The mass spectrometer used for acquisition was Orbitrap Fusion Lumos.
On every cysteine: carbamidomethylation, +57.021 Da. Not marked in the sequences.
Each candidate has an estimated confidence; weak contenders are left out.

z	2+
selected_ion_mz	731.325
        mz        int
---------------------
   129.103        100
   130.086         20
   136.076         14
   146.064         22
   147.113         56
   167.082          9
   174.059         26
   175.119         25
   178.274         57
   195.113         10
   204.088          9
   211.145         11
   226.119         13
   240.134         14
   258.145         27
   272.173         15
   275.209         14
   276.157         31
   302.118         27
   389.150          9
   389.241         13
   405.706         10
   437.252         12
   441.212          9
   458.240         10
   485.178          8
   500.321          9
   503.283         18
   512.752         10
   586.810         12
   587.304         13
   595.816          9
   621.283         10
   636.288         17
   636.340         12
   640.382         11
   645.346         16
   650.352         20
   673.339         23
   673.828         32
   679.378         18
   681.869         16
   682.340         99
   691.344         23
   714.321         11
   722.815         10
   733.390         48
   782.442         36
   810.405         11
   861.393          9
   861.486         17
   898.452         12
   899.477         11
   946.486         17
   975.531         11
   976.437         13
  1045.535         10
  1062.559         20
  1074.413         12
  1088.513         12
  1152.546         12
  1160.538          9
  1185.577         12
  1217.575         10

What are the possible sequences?
#1 [+42.0106]-MQSNKT[+79.9663]FNLEK, 0.99

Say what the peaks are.
129.103  y_1-H2O
130.086  y_1-NH3
146.064  a_1
147.113  y_1
174.059  b_1
258.145  y_2-H2O
276.157  y_2
302.118  b_2
389.150  b_3
389.241  y_3
458.240  internal QSNK
485.178  b_4-H2O
503.283  y_4
595.816  y_10-H3PO4(2+)
636.288  y_10-NH3(2+)
650.352  y_5
682.340  precursor-H3PO4(2+)
714.321  b_6-H3PO4
722.815  precursor-NH3(2+)
733.390  y_6-H3PO4
861.393  b_7-H3PO4
861.486  y_7-H3PO4
975.531  y_8-H3PO4
1062.559  y_9-H3PO4
1088.513  b_9-H3PO4
1160.538  y_9
1217.575  b_10-H3PO4

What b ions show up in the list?
b1, b2 and b3.

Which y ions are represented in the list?
y1, y2, y3, y4, y5 and y9.

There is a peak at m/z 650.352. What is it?
The peak at m/z 650.352 is the ion y_5, which here means the last 5 residues (FNLEK), charge 1+.